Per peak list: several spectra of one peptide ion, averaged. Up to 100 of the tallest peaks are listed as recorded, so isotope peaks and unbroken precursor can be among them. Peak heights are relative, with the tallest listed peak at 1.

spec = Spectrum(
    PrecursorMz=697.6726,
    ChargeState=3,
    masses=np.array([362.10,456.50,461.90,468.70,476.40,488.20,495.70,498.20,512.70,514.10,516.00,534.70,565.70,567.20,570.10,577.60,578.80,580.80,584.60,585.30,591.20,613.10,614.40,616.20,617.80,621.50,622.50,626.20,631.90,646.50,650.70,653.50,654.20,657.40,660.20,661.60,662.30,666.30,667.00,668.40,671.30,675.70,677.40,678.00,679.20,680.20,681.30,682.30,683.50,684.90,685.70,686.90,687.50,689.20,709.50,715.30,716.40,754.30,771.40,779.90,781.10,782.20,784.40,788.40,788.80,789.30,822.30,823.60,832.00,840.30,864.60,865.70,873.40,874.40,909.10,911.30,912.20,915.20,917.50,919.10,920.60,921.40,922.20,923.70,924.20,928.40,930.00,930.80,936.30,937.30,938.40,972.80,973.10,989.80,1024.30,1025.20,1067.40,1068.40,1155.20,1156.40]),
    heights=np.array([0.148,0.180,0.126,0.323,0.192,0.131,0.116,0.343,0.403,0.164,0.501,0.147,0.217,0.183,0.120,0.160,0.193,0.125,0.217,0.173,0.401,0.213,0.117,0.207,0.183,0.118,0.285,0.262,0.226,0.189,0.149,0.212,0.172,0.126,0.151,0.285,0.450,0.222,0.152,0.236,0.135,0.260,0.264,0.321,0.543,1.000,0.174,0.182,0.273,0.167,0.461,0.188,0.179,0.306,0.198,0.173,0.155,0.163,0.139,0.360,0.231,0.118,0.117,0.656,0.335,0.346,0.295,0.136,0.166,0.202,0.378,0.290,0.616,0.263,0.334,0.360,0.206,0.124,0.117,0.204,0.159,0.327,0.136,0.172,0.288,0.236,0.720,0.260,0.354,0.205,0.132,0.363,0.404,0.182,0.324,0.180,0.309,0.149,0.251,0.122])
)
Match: MTLGLPVQAIMNC[Carbamidomethyl]ADNSGAK (confidence 99%)
Calculated mass: 2089.9959 Da
Cleavages seen: 13 of 19
Order taken from the database: M1-T2, G4-L5, P6-Q8, D15-N16, G18-A19
Fragment ions:
362.10: y4
591.20: y6
662.30: y7
822.30: y8
936.30: y9
468.70: y9²⁺
1067.40: y10
788.40: y15²⁺
873.40: y17²⁺
930.00: y18²⁺
840.30: b8
911.30: b9
512.70: b10²⁺
715.30: b13²⁺
909.10: b17²⁺
973.10: b19²⁺
626.20: y12²⁺ or b12-H2O²⁺
912.20: b9 M+1
937.30: y9 M+1
1068.40: y10 M+1

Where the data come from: The sample was taken from Schizosaccharomyces pombe. For these spectra the fragmentation method was CID. Fragment m/z values are accurate only to about 0.5.